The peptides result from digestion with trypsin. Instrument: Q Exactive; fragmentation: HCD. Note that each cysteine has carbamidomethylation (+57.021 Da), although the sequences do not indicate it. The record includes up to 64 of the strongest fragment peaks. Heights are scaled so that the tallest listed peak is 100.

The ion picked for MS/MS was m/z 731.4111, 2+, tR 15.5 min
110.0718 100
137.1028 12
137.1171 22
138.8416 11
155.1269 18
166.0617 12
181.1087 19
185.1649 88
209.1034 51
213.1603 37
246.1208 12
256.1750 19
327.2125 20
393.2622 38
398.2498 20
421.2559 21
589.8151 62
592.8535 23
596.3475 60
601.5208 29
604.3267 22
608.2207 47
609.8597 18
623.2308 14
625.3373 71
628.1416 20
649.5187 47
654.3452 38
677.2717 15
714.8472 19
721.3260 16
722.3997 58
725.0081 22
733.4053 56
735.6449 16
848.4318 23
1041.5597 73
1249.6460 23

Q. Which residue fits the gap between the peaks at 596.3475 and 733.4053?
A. The observed gap, 137.0578, agrees with the residue mass of histidine (H), 137.0589.

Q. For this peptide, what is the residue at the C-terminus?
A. Lysine, K.

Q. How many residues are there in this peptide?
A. Residue count: 14.

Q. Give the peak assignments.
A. 110.0718 is Imm-H; 137.1171 is y1-H2O; 155.1269 is y1; 181.1087 is internal AH-CO; 185.1649 is a2; 209.1034 is internal AH; 213.1603 is b2; 256.1750 is y2; 327.2125 is y3; 393.2622 is a4; 398.2498 is y4; 421.2559 is b4; 589.8151 is y11++; 596.3475 is y6; 625.3373 is y12++; 654.3452 is b13++; 722.3997 is prec-H2O++; 733.4053 is y7; 848.4318 is y8; 1041.5597 is y10; 1249.6460 is y12

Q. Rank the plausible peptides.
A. VIAHGK(+8)DHPTAATK(+8) (high)

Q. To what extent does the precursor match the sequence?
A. That is an error of +0.4 ppm, since the calculated m/z is 731.4108.

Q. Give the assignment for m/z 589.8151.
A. Peak at m/z 589.8151, assigned y11++: the last 11 residues (HGKDHPTAATK), charge 2+.